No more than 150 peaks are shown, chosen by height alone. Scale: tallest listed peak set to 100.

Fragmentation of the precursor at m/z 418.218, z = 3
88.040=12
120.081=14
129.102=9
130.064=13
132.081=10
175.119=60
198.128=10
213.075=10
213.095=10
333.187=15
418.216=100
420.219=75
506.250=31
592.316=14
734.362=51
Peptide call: RYWIDVSGTR
Confidence: almost certain, 99%
Modifications: none; Matched intensity: 79%; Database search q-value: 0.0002
Annotation:
immonium D	88.040
y1	175.119
y3	333.187
precursor+++	418.216
y4	420.219
b3	506.250
b5	734.362

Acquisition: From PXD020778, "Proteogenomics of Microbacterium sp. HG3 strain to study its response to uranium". The sample was sourced from Microbacterium sp. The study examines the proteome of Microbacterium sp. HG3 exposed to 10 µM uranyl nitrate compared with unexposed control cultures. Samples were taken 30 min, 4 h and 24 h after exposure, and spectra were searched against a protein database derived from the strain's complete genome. Experimental condition: strain: HG3. Digestion was done with trypsin. Data acquired on Q Exactive HF.